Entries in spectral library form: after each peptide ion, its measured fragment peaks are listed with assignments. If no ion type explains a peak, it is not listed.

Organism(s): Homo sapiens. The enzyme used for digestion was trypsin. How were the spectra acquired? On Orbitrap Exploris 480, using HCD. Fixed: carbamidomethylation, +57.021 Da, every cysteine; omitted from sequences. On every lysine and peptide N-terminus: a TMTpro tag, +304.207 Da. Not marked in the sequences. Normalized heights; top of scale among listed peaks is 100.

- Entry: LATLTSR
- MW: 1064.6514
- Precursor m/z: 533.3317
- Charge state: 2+
1. m=112.087 i=14.93 <imm R-NH3>
2. m=158.092 i=29.63 <y1-NH3>
3. m=175.118 i=100.00 <y1>
4. m=245.124 i=26.50 <y2-NH3>
5. m=262.150 i=16.32 <y2>
6. m=305.213 i=48.05 <whole tag>
7. m=346.171 i=19.45 <y3-NH3>
8. m=390.303 i=14.10 <a1>
9. m=418.297 i=39.96 <b1>
10. m=476.281 i=10.88 <y4>
11. m=489.334 i=33.86 <b2>
12. m=524.326 i=16.14 <parent-H2O(2+)>
13. m=572.371 i=18.52 <b3-H2O>
14. m=577.329 i=11.16 <y5>
15. m=590.382 i=68.89 <b3>
16. m=648.366 i=29.49 <y6>
17. m=685.454 i=10.61 <b4-H2O>
18. m=703.465 i=34.92 <b4>
19. m=804.513 i=19.25 <b5>
Conf.: 99%

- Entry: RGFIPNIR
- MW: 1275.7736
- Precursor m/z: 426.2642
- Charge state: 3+
1. m=112.087 i=15.98 <imm R-NH3>
2. m=120.081 i=31.93 <imm F>
3. m=158.092 i=15.28 <y1-NH3>
4. m=175.119 i=66.06 <y1>
5. m=212.103 i=21.73 <int. PN>
6. m=231.161 i=9.88 <b1(2+)>
7. m=271.176 i=6.16 <y2-NH3>
8. m=305.214 i=7.30 <whole tag>
9. m=325.186 i=6.75 <int. IPN>
10. m=333.206 i=7.29 <b3(2+)>
11. m=385.218 i=8.87 <y3-NH3>
12. m=389.747 i=23.00 <b4(2+)>
13. m=402.245 i=8.46 <y3>
14. m=482.271 i=19.79 <y4-NH3>
15. m=495.295 i=42.94 <b6(2+)>
16. m=499.298 i=100.00 <y4>
17. m=501.309 i=23.06 <b2-NH3>
18. m=612.381 i=13.13 <y5>
19. m=648.378 i=30.13 <b3-NH3>
20. m=759.448 i=12.61 <y6>
21. m=816.471 i=60.45 <y7>
22. m=989.583 i=9.09 <b6>
Conf.: 99%

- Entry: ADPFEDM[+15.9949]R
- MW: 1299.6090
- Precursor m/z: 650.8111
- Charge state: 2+
1. m=120.081 i=8.38 <imm F>
2. m=158.092 i=7.57 <y1-NH3>
3. m=175.119 i=37.21 <y1>
4. m=258.155 i=61.23 <y2-CH4SO>
5. m=305.214 i=31.82 <whole tag>
6. m=322.153 i=19.54 <y2>
7. m=348.256 i=8.79 <a1>
8. m=376.251 i=28.11 <b1>
9. m=491.276 i=45.57 <b2>
10. m=618.810 i=52.05 <parent-CH4SO(2+)>
11. m=735.399 i=4.74 <b4>
12. m=746.345 i=100.00 <y6-CH4SO>
13. m=810.342 i=15.64 <y6>
14. m=979.466 i=15.32 <b6>
Conf.: 99%

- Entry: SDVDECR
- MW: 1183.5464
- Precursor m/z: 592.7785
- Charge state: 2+
1. m=112.087 i=10.33 <imm R-NH3>
2. m=158.092 i=21.94 <y1-NH3>
3. m=175.118 i=59.45 <y1>
4. m=305.213 i=11.17 <whole tag>
5. m=318.122 i=25.93 <y2-NH3>
6. m=335.149 i=86.61 <y2>
7. m=464.191 i=100.00 <y3>
8. m=507.272 i=35.16 <b2>
9. m=579.216 i=7.03 <y4>
10. m=606.340 i=16.85 <b3>
11. m=678.286 i=76.94 <y5>
12. m=721.367 i=61.92 <b4>
13. m=793.312 i=9.93 <y6>
14. m=822.415 i=9.16 <a5>
15. m=850.408 i=24.84 <b5>
Conf.: 99%

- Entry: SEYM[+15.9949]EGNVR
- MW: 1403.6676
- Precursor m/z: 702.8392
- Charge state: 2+
1. m=175.119 i=15.09 <y1>
2. m=305.214 i=6.56 <whole tag>
3. m=392.245 i=5.41 <b1>
4. m=445.251 i=13.51 <y4>
5. m=521.287 i=5.83 <b2>
6. m=556.283 i=4.24 <y5-H2O>
7. m=656.356 i=15.73 <a3>
8. m=670.841 i=100.00 <parent-CH4SO(2+)>
9. m=684.350 i=7.07 <b3>
10. m=767.386 i=3.82 <b4-CH4SO>
11. m=820.393 i=4.64 <y7-CH4SO>
12. m=896.431 i=4.32 <b5-CH4SO>
13. m=1067.495 i=5.04 <b7-CH4SO>
Conf.: 99%